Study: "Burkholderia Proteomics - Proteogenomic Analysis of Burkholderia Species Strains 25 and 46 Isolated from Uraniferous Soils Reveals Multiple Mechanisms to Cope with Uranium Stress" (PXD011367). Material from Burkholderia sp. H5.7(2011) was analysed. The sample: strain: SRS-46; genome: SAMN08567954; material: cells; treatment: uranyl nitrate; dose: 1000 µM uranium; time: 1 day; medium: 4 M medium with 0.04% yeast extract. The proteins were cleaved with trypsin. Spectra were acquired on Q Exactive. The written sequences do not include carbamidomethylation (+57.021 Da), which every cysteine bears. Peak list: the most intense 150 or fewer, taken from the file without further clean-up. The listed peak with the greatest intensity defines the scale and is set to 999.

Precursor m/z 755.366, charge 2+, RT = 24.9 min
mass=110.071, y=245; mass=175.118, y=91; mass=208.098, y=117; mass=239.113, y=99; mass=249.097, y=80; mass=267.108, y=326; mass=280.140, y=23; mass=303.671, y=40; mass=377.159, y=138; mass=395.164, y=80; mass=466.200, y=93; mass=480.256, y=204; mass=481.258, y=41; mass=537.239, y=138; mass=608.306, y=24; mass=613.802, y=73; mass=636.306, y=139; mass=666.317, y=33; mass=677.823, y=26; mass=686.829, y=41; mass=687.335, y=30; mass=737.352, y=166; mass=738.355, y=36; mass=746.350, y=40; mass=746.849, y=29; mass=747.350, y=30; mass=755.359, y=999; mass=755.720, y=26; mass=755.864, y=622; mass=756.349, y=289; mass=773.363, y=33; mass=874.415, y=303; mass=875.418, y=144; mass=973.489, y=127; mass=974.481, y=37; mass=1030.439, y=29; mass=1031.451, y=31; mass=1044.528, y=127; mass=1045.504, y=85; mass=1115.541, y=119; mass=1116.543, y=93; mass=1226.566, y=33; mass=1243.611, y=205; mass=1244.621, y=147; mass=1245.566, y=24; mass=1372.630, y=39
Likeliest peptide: HEQAAVHAADAYAR (high, 99%)
Modifications: none
Elemental formula: C64H96N22O21
Calculated monoisotopic mass: 1508.7120 Da
Bonds covered: 10 of 13
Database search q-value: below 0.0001
Observed mass: 1508.717 Da
Residues the ladder does not order: A9-D10, A11-A13
Labelled peaks: imm. H 110.071, y(1) 175.118, a(2) 239.113, b(2)-H2O 249.097, b(2) 267.108, int. HAA 280.140, b(3)-H2O 377.159, b(3) 395.164, b(4) 466.200, y(4) 480.256, y(4)+i 481.258, b(5) 537.239, y(12)-NH3(2+) 613.802, b(6) 636.306, y(6) 666.317, y(13)-H2O(2+) 677.823, y(13)(2+) 686.829, y(13)(2+)+i 687.335, y(7) 737.352, y(7)+i 738.355, parent-H2O(2+) 746.350, parent-H2O(2+)+i 746.849, parent-H2O(2+)+2i 747.350, parent(2+) 755.359, parent(2+)+i 755.864, b(7) 773.363, y(8) 874.415, y(8)+i 875.418, y(9) 973.489, y(10) 1044.528, y(11) 1115.541, y(11)+i 1116.543, y(12)-NH3 1226.566, y(12) 1243.611, y(12)+i 1244.621, y(13) 1372.630